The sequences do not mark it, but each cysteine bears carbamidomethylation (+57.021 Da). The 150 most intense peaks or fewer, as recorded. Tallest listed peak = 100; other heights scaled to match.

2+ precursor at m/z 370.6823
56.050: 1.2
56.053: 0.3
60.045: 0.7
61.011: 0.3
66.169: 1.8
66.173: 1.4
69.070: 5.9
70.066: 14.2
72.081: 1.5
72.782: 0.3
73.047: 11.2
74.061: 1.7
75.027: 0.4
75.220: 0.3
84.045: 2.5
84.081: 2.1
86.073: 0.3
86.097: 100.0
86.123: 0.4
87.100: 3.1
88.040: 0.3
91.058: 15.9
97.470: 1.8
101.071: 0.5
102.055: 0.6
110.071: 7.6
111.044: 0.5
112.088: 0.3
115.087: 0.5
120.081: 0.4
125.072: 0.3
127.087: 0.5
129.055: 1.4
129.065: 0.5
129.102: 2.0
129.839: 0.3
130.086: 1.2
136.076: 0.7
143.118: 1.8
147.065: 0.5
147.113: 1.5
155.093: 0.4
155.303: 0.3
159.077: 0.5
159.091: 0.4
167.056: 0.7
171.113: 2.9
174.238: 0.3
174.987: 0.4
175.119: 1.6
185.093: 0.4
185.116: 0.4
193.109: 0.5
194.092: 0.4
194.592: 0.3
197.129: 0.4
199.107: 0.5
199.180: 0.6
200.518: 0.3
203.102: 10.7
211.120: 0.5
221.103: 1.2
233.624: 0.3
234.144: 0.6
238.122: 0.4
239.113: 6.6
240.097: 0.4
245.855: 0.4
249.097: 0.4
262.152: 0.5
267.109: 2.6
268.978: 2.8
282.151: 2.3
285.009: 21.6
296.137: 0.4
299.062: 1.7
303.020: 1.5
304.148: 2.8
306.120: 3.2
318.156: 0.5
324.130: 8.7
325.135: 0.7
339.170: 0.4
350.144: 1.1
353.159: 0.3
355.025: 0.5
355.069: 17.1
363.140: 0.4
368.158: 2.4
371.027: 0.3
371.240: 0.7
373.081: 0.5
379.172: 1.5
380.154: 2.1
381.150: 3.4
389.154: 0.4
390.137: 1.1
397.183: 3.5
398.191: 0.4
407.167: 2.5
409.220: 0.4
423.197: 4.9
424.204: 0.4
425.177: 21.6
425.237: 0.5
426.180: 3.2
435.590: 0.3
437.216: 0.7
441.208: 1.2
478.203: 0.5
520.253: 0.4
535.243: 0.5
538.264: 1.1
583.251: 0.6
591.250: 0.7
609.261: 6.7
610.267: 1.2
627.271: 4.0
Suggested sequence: IGEHTPS - more likely than not
Precursor neutral mass: 739.350 Da
Interpreted peaks:
60.045 Imm-S
70.066 Imm-P
74.061 Imm-T
84.045 Imm-E-H2O
86.097 Imm-L/I
87.100 Imm-L/I isotope
88.040 y1-H2O+
102.055 Imm-E
110.071 Imm-H
143.118 a2+
171.113 b2+
185.093 y2-H2O+
199.107 int TP
203.102 y2+
211.120 int HT-CO
221.103 int HT-H2O
239.113 int HT
249.097 int EH-H2O
267.109 int EH
304.148 y3+
306.120 int GEH-H2O
318.156 b6++
324.130 int GEH
325.135 int GEH isotope
350.144 int EHT-H2O
368.158 int EHT
409.220 a4+
423.197 y4-H2O+
424.204 y4-H2O+ isotope
425.177 int GEHT
426.180 int GEHT isotope
437.216 b4+
441.208 y4+
520.253 b5-H2O+
538.264 b5+
609.261 y6-H2O+
610.267 y6-H2O+ isotope
627.271 y6+

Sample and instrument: Taxon: Mus musculus. Conditions of this sample: genotype: wild type. The proteins had been digested by trypsin. Note that the data were acquired on Q Exactive Plus with HCD fragmentation.